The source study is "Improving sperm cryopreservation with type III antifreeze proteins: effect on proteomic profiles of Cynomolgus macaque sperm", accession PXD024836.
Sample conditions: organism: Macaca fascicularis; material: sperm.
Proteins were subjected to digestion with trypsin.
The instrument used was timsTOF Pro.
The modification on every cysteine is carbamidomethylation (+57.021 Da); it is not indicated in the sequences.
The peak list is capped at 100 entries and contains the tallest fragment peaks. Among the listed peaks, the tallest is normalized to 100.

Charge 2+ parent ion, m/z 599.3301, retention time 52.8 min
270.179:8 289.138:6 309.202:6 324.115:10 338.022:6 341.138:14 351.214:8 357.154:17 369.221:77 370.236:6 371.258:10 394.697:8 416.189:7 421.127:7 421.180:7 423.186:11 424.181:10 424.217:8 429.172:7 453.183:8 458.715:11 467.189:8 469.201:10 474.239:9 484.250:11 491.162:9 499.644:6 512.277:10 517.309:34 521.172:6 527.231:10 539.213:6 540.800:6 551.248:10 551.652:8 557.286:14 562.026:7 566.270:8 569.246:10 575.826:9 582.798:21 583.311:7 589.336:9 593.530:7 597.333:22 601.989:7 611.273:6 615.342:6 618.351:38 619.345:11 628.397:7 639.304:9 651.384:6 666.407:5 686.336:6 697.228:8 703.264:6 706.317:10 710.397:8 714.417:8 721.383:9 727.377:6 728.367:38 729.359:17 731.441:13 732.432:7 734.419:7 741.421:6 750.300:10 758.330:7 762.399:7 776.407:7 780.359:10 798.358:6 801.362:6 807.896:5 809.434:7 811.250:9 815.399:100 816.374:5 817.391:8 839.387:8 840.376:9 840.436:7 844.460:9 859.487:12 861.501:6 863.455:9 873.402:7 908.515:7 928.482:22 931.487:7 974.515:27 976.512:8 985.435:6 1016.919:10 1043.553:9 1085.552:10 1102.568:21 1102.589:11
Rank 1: VGLISMIDPPR [favoured, 80%]; or VGLLSMIDPPR [outside chance, 15%]
Ions assigned for the first candidate: 270.179 (b3+), 369.221 (y3+), 484.250 (y4+), 512.277 (y9-H2O++), 597.333 (y5+), 714.417 (b7+), 728.367 (y6+), 815.399 (y7+), 928.482 (y8+)